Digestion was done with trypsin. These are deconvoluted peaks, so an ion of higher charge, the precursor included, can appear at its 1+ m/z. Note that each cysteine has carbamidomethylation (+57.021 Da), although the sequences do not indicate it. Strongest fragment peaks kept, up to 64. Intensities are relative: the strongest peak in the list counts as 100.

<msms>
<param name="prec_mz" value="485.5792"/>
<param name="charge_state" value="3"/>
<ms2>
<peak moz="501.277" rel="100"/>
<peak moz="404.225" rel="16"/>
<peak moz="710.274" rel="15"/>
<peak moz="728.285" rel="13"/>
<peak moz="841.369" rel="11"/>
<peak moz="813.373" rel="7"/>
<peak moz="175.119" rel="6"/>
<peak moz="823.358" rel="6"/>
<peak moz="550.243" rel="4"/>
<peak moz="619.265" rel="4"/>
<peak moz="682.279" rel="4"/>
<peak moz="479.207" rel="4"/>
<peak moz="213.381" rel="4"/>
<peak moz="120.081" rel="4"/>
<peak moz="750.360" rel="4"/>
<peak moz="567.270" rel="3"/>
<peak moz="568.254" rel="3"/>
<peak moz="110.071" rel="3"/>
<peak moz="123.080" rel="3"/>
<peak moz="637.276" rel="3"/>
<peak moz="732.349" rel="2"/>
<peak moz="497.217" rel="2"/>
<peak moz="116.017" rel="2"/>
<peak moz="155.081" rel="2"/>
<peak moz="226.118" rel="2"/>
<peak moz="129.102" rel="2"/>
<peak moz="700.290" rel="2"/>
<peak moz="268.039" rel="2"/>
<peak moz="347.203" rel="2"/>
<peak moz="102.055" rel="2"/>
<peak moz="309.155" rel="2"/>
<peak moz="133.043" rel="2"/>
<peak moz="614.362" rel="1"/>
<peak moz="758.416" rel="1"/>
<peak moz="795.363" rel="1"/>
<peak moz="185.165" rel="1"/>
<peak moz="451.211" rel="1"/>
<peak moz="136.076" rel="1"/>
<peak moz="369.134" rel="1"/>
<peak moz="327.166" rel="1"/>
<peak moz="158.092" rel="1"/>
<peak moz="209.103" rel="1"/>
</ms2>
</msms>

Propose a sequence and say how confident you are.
{"EMVHACLLPGATR": 0.99}

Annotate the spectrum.
175.119 is y1+ | 347.203 is y3+ | 404.225 is y4+ | 501.277 is y5+ | 614.362 is y6+ | 497.217 is b4+ | 568.254 is b5+ | 728.285 is b6+ | 841.369 is b7+ | 158.092 is y1-NH3+ | 479.207 is b4-H2O+ | 550.243 is b5-H2O+ | 710.274 is b6-H2O+ | 823.358 is b7-H2O+ | 102.055 is a1+ | 700.290 is a6+ | 813.373 is a7+ | 155.081 is internal PG | 209.103 is internal HA | 226.118 is internal PGA | 327.166 is internal PGAT | 369.134 is internal HAC | 110.071 is imm. H | 133.043 is imm. C(cam)

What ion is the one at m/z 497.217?
For m/z 497.217, the assignment is b4+: the first 4 residues (EMVH), charge 1+.

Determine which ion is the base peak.
Peak at m/z 501.277, assigned y5+: the last 5 residues (PGATR), charge 1+.